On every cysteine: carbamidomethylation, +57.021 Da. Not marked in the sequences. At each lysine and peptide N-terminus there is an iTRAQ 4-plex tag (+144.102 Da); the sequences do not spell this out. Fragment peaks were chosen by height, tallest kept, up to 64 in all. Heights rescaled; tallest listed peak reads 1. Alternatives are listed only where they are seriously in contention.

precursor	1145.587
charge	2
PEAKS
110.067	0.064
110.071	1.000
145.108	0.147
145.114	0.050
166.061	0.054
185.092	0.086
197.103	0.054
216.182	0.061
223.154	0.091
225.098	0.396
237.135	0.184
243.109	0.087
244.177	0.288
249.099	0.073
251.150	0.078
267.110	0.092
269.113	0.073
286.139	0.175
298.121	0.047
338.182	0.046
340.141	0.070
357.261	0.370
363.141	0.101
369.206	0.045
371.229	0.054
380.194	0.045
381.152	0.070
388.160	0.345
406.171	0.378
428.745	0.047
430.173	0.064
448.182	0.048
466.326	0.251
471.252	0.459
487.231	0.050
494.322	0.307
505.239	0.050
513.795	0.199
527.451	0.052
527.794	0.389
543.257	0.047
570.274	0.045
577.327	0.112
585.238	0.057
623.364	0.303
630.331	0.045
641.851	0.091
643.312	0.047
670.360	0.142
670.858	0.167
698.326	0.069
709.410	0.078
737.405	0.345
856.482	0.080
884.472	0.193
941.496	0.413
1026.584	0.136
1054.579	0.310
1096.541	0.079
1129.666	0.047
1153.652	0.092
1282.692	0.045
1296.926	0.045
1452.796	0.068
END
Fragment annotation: imm(H) (110.071); cleaved tag (145.108); internal HS-CO (197.103); a_1 (216.182); internal IH-CO (223.154); internal HS (225.098); internal VH (237.135); b_1 (244.177); internal HE-H2O (249.099); internal IH (251.150); internal HE (267.110); y_2 (269.113); internal VEG (286.139); internal TVH (338.182); b_2 (357.261); internal HEN-H2O (363.141); internal IHE (380.194); internal HEN (381.152); y_3-H2O (388.160); y_3 (406.171); internal ENFG (448.182); a_3 (466.326); y_4-H2O (487.231); b_3 (494.322); y_4 (505.239); b_9++ (577.327); b_4 (623.364); b_10++ (641.851); b_11++ (670.360); b_11++ M+1 (670.858); a_5 (709.410); b_5 (737.405); a_6 (856.482); b_6 (884.472); b_7 (941.496); a_8 (1026.584); b_8 (1054.579); b_9 (1153.652); b_10 (1282.692); b_12 (1452.796)
Peptide: VIHENFGIVEGLMTTVHSY
Estimated probability: 0.99
Mods: only the fixed ones
Elemental formula: C101[13C]3H160N25[15N]O30S
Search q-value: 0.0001
Protein: Glyceraldehyde-3-phosphate dehydrogenase, testis-specific (Gapdhs, Q64467)
Protein positions: 267-285
Organism: Mus musculus
Measured neutral mass: 2289.159 Da
Termini: one end was not made by the enzyme
Residues the ladder does not order: M13-T15, S18-Y19

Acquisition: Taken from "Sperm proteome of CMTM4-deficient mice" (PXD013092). This sample is of Mus musculus origin. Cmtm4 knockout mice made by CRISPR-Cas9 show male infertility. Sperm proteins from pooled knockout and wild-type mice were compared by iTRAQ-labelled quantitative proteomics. Digestion: trypsin. Instrument | Q Exactive.